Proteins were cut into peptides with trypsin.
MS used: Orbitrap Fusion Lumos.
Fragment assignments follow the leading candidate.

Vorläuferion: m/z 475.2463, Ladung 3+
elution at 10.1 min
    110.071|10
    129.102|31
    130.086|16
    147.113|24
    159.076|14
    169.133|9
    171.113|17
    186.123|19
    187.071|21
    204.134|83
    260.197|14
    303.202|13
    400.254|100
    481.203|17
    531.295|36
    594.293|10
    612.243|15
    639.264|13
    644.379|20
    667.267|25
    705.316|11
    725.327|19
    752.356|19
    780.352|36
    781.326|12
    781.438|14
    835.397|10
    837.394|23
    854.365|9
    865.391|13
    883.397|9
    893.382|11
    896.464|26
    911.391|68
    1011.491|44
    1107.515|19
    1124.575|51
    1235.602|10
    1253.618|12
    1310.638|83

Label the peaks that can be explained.
y1 +K 147.113; y2 +G 204.134; y3 +V 303.202; y4 +P 400.254; y5 +M 531.295; y6 +L 644.379; y7 +H 781.438; y8 +D 896.464; y9 +D 1011.491; y10 +L 1124.575; y11 +E 1253.618; y12 +G 1310.638; b2 +IG 171.113; b7 780.352; y1-H2O 129.102; y1-NH3 130.086; y2-H2O 186.123; y11-H2O 1235.602; a7 752.356; int(GE-CO) 159.076; int(GE) 187.071; int(LDDH) 481.203; imm H 110.071

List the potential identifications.
IGELDDHLMPVGK 99%